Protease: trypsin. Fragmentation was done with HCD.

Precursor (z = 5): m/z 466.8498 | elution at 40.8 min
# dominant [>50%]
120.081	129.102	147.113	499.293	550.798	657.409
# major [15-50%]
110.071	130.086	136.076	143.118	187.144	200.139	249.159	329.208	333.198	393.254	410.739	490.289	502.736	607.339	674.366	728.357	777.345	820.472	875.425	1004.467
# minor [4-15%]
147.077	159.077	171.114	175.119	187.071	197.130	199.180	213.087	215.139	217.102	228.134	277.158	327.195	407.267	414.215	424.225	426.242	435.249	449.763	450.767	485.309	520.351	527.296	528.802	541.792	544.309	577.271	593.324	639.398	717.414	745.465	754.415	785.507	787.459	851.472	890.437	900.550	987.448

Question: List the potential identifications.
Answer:
#1 NLKQEDFELLCPDGTRKPVK (prob. 99%)

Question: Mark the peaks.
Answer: 499.293 (y9^2+) | 120.081 (imm(F)) | 550.798 (y10^2+) | 129.102 (y1-H2O) | 147.113 (y1) | 1004.467 (b8) | 130.086 (y1-NH3) | 333.198 (y9^3+) | 393.254 (y7^2+) | 200.139 (a2) | 728.357 (b6) | 607.339 (y11^2+) | 490.289 (y9-H2O^2+) | 875.425 (b7) | 502.736 (b8^2+) | 450.767 (y8^2+) | 541.792 (y10-H2O^2+) | 159.077 (internal-GT) | 213.087 (internal-PD) | 987.448 (b8-NH3) | 228.134 (b2) | 217.102 (internal-LC) | 197.130 (internal-PV)